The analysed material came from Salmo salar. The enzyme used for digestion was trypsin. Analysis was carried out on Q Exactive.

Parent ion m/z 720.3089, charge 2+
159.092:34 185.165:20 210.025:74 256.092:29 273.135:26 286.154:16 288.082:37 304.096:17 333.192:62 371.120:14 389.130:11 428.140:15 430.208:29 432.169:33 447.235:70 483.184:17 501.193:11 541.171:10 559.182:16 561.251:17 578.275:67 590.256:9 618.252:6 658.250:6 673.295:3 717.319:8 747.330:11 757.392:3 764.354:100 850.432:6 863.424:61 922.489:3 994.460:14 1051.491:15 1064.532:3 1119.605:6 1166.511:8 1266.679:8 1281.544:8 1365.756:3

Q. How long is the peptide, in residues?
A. 12 residues.

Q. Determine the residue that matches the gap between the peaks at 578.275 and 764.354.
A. Taking the difference yields 186.079, in agreement with tryptophan (W), residue mass 186.079.

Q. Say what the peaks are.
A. 333.192 -> y2; 447.235 -> y3; 578.275 -> y4; 764.354 -> y5; 863.424 -> y6; 994.460 -> y7; 1051.491 -> y8; 1166.511 -> y9; 1281.544 -> y10; 389.130 -> b4; 430.208 -> y3-NH3; 561.251 -> y4-NH3; 747.330 -> y5-NH3; 256.092 -> b3-H2O; 371.120 -> b4-H2O; 428.140 -> b5-H2O; 559.182 -> b6-H2O; 658.250 -> b7-H2O; 286.154 -> int(VW); 288.082 -> int(DDG); 304.096 -> int(DGM); 432.169 -> int(WMN); 618.252 -> int(WMNW); 159.092 -> Imm-W

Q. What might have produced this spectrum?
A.
1) GTDDGMVWMNWK (secure, 99%)